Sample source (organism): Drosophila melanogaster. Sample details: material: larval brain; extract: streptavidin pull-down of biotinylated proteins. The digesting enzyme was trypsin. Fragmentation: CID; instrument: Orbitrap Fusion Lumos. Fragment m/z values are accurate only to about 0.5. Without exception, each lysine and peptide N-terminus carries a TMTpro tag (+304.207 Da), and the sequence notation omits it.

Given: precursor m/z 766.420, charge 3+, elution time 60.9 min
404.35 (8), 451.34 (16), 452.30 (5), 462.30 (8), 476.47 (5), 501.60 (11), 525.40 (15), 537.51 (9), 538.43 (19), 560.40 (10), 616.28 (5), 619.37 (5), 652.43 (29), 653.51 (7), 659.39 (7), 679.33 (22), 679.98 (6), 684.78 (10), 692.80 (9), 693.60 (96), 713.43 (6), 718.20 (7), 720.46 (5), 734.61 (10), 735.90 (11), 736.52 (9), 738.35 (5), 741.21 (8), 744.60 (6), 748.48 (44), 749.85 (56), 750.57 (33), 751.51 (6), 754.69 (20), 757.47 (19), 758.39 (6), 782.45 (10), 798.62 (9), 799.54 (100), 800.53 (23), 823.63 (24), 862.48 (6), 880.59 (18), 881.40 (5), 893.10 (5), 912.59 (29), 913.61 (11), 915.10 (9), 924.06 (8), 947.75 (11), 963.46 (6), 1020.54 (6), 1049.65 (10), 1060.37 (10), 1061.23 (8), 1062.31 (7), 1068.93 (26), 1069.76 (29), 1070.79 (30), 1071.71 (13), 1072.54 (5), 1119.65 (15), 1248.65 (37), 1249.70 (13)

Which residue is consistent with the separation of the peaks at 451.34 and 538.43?
A difference of 87.09 is observed; it matches serine (S), residue mass 87.03.

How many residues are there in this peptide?
Length: 15 residues.

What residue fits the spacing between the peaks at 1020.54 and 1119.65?
It works out to 99.11, which fits valine (V) (residue mass 99.07).

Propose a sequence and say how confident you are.
VTNENTGVEHIFNSK (prob. 0.99)

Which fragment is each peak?
404.35,b1
451.34,y1
452.30,y1 isotope
525.40,y6 2+
538.43,y2
560.40,b8 2+ or y12 3+
619.37,b3
652.43,y3
653.51,y3 isotope
693.60,b10 2+
720.46,a4
748.48,b4
749.85,b11 2+
782.45,y4-NH3
799.54,y4
800.53,y4 isotope
823.63,b12 2+
862.48,b5
880.59,b13 2+
912.59,y5
913.61,y5 isotope
915.10,b14-H2O 2+
924.06,b14 2+
947.75,y14 2+
963.46,b6
1020.54,b7
1049.65,y6
1119.65,b8
1248.65,b9
1249.70,b9 isotope

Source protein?
GEO12024p1 (Dmel\CG15019, Q9VZC8), residues 88 to 102.

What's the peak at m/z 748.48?
Assignment for m/z 748.48: b4, i.e. the first 4 residues (VTNE), charge 1+.

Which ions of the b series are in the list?
b1, b3, b4, b5, b6, b7, b8, b9, b10, b11, b12, b13 and b14.

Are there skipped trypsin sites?
It has none.